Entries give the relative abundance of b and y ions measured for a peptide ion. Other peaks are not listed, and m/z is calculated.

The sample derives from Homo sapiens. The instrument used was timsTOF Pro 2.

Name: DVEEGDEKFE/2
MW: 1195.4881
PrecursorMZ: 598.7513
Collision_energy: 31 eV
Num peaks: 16
215.103 144 b2
295.129 48 y2
344.145 443 b3
423.224 94 y3
473.188 149 b4
530.209 119 b5
552.266 169 y4
645.236 101 b6
667.293 140 y5
724.315 798 y6
774.279 245 b7
853.357 999 y7
902.374 144 b8
982.400 729 y8
1049.442 105 b9
1081.468 80 y9

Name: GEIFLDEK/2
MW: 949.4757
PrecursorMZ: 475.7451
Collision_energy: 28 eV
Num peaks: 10
276.155 88 y2
300.155 109 b3
391.182 230 y3
447.224 132 b4
504.266 435 y4
560.308 68 b5
651.335 999 y5
675.335 34 b6
764.419 489 y6
893.461 63 y7

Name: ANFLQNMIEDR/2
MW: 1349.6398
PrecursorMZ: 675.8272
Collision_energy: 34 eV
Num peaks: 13
290.146 95 y2
333.156 352 b3
419.188 162 y3
446.240 254 b4
532.273 145 y4
574.298 190 b5
663.313 246 y5
777.356 511 y6
819.382 243 b7
905.415 999 y7
932.466 61 b8
1018.499 444 y8
1165.567 159 y9

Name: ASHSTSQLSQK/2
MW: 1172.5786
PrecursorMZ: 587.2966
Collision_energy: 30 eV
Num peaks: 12
275.171 675 y2
362.203 435 y3
383.167 999 b4
475.287 185 y4
484.215 684 b5
690.378 370 y6
699.306 537 b7
791.426 592 y7
812.390 426 b8
878.458 426 y8
899.422 120 b9
1027.480 389 b10

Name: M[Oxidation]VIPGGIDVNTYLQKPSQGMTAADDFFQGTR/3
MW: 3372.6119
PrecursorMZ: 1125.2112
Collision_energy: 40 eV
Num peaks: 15
247.111 715 b2
360.195 652 b3
461.247 526 y4
571.291 620 b6
684.375 326 b7
755.383 105 y6
898.470 536 b9
1049.505 252 y19^2
1056.474 505 y9
1127.512 683 y10
1195.098 999 b23^2
1228.559 473 y11
1345.629 358 y24^2
1459.193 494 y27^2
1507.719 463 y28^2

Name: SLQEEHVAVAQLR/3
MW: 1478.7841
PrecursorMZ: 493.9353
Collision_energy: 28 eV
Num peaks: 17
288.203 242 y2
293.687 414 y5^2
416.262 305 y3
447.269 344 y8^2
487.299 662 y4
511.791 445 y9^2
576.312 725 y10^2
586.367 369 y5
640.341 891 y11^2
653.344 369 b12^2
657.404 999 y6
696.883 407 y12^2
724.326 229 b6
756.473 579 y7
893.532 369 y8
894.432 274 b8
1022.574 255 y9

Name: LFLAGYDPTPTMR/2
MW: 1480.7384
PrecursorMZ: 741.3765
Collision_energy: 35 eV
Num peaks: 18
261.160 476 b2
374.244 573 b3
407.207 71 y3
445.281 261 b4
502.302 88 b5
504.260 237 y4
605.308 38 y5
665.366 184 b6
702.360 999 y6
780.393 267 b7
817.387 426 y7
978.493 51 b9
980.451 186 y8
1037.472 528 y9
1108.509 381 y10
1176.594 12 b11
1221.593 300 y11
1368.662 57 y12

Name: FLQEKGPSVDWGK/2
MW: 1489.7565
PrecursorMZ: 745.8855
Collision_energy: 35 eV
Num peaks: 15
204.134 646 y2
389.218 368 b3
390.214 315 y3
505.241 999 y4
518.261 173 b4
604.309 743 y5
646.356 278 b5
703.377 188 b6
788.394 496 y7
845.415 398 y8
973.510 323 y9
986.531 83 b9
1101.557 533 b10
1102.553 398 y10
1287.637 75 b11

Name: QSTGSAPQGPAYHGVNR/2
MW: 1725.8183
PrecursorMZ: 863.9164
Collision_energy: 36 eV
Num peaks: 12
216.098 604 b2
445.252 329 y4
532.236 406 b6
582.311 680 y5
745.374 702 y6
757.348 999 b8
814.369 439 b9
816.411 999 y7
913.464 329 y8
1195.597 351 y11
1282.581 285 b13
1410.687 132 y14

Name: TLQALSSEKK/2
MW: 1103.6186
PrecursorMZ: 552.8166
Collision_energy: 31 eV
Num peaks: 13
275.208 318 y2
343.198 39 b3
404.250 139 y3
414.235 225 b4
491.282 162 y4
527.319 123 b5
578.314 470 y5
614.351 98 b6
691.398 400 y6
762.436 772 y7
890.494 999 y8
958.520 46 b9
1003.578 104 y9

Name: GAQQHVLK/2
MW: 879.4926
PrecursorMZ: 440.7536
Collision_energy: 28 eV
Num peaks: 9
257.124 358 b3
260.197 419 y2
359.265 136 y3
496.324 173 y4
522.242 456 b5
621.310 950 b6
624.383 530 y5
734.394 789 b7
752.441 999 y6

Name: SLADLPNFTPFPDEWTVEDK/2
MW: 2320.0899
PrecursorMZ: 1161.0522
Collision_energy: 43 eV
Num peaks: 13
387.187 776 b4
391.182 987 y3
490.251 835 y4
500.271 588 b5
591.298 681 y5
711.367 529 b7
777.378 411 y6
858.436 999 b8
906.420 447 y7
959.483 235 b9
1362.621 811 y11
1463.669 282 y12
1610.737 388 y13

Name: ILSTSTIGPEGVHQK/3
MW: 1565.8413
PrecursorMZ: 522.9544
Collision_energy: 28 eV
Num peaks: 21
227.175 354 b2
256.153 316 y4^2
397.711 316 y7^2
412.230 461 y3
426.222 557 y8^2
482.764 392 y9^2
511.299 322 y4
533.288 449 y10^2
568.320 190 y5
576.804 341 y11^2
603.335 386 b6
627.328 291 y12^2
670.844 607 y13^2
697.363 367 y6
727.386 999 y14^2
794.416 240 y7
851.437 651 y8
870.493 139 b9
964.521 70 y9
1065.569 278 y10
1152.601 303 y11

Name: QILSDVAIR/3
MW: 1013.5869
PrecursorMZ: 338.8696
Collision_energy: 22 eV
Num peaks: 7
288.203 297 y2
359.240 999 y3
387.229 257 y7^2
458.309 280 y4
557.293 247 b5
656.361 389 b6
727.398 139 b7